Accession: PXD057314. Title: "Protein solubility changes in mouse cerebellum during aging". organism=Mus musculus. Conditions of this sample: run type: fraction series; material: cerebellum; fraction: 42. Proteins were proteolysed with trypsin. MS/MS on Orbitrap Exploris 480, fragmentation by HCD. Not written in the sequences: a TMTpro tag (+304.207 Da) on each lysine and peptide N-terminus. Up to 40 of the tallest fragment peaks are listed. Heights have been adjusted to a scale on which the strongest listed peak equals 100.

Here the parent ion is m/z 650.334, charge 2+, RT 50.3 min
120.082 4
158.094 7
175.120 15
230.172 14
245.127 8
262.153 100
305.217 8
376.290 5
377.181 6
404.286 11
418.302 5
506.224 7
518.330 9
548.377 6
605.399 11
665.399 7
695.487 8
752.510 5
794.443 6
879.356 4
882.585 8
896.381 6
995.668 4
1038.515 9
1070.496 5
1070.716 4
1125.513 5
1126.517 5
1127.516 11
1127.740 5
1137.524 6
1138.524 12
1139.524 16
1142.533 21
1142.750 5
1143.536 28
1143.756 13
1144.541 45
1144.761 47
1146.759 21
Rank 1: VNFEEDSR
Certainty: 99%
Formula: C49[13C]7H87N13[15N]2O20
Theoretical neutral mass: 1298.6427 Da
Share of listed intensity explained: 41%
Bond coverage: 7 of 7
Source protein: Protein transport protein Sec31A (Sec31a, Q3UPL0)
Protein positions: 478-485
Order taken from the database: none
Marked peaks: imm. F 120.082; y1-NH3 158.094; y1 175.120; y2-NH3 245.127; y2 262.153; cleaved tag 305.217; a1 376.290; y3 377.181; b1 404.286; y4 506.224; b2 518.330; b3 665.399; b4 794.443; y7-NH3 879.356; y7 896.381; b6 1038.515